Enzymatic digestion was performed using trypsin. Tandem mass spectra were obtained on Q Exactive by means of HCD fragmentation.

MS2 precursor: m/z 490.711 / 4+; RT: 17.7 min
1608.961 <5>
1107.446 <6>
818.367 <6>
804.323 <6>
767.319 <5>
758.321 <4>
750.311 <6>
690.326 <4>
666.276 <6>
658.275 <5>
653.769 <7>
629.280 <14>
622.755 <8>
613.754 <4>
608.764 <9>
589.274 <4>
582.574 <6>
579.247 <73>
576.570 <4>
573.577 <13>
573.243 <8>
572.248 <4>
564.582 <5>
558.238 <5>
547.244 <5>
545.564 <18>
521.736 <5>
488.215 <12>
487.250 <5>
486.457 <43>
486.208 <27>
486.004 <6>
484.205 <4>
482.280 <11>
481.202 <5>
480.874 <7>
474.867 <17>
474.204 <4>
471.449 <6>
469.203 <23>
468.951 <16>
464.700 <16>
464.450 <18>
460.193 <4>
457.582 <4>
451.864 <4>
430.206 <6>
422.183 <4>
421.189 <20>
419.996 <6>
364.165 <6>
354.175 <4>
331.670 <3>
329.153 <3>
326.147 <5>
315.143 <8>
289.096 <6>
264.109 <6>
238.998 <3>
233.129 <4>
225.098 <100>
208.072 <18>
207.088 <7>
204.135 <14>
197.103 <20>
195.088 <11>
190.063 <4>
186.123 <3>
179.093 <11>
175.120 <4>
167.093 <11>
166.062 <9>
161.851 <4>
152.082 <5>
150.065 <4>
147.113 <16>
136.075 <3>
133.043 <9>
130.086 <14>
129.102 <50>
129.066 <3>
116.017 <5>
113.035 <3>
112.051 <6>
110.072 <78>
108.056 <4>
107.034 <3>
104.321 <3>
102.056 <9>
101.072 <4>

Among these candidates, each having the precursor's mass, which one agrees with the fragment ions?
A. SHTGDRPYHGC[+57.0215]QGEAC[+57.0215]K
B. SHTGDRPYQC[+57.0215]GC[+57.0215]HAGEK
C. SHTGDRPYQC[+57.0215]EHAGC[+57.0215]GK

The answer is C. Matched b and y ions: 7 for A, 10 for B and 15 for C.

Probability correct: 99%
Identified fragments: 101.072: imm(Q), 102.056: imm(E), 110.072: imm(H), 129.066: internal AG, 129.102: y(1)-H2O, 130.086: y(1)-NH3, 133.043: imm(C(cam)), 136.075: imm(Y), 147.113: y(1), 186.123: y(2)-H2O, 197.103: a(2), 204.135: y(2), 207.088: b(2)-H2O, 225.098: b(2), 289.096: internal QC[+57.0215], 315.143: y(6)²⁺, 326.147: b(3), 364.165: y(3), 421.189: y(4), 430.206: internal TGDR, 468.951: y(16)⁴⁺, 469.203: y(16)⁴⁺ 13C, 486.208: precursor-H2O⁴⁺, 486.457: precursor-NH3⁴⁺, 488.215: y(12)³⁺, 521.736: b(9)²⁺, 545.564: y(14)³⁺, 579.247: y(15)³⁺, 629.280: y(6), 653.769: y(11)²⁺, 666.276: b(11)²⁺, 758.321: y(7)